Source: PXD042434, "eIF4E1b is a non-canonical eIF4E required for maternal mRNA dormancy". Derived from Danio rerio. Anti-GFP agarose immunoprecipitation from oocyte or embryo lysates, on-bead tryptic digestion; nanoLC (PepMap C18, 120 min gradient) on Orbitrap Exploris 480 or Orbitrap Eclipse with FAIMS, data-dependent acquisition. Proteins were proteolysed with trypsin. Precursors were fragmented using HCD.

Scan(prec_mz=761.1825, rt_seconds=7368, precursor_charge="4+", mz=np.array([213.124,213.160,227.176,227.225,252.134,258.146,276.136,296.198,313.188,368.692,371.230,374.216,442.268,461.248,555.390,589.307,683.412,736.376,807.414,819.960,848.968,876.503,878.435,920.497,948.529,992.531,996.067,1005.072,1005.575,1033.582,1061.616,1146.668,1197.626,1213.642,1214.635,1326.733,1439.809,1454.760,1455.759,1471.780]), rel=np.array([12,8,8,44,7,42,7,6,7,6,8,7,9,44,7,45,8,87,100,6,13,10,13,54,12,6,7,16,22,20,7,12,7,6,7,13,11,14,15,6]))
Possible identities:
- TGVLAQLEEERDLKITVIIIAFQSQAR: 0.99
Monoisotopic mass: 3040.6921 Da
Error: +2.9 ppm
Share of listed intensity explained: 76%
Bonds covered: 13 of 26
Protein: Myosin-11a isoform X1 (myh11a, A0A8M9QFE6)
Protein positions: 779-805
Taxon: Danio rerio
Order not fixed by the main ion series: T1-V3, Q6-L7, E8-L13, K14-V17, Q25-R27
Fragment assignments: 213.16 (int. VL) | 227.18 (int. II) | 258.15 (b3) | 276.14 (int. FQ) | 313.19 (int. LAQ) | 368.69 (y6++) | 371.23 (b4) | 374.22 (y3) | 442.27 (b5) | 461.25 (y4) | 589.31 (y5) | 683.41 (b7) | 736.38 (y6) | 807.41 (y7) | 920.50 (y8) | 948.53 (b17++) | 996.07 (b18-H2O++) | 1005.07 (b18++) | 1005.58 (b18++ M+1) | 1033.58 (y9) | 1061.62 (b19++) | 1146.67 (y10) | 1454.76 (b13) | 1455.76 (b13 M+1)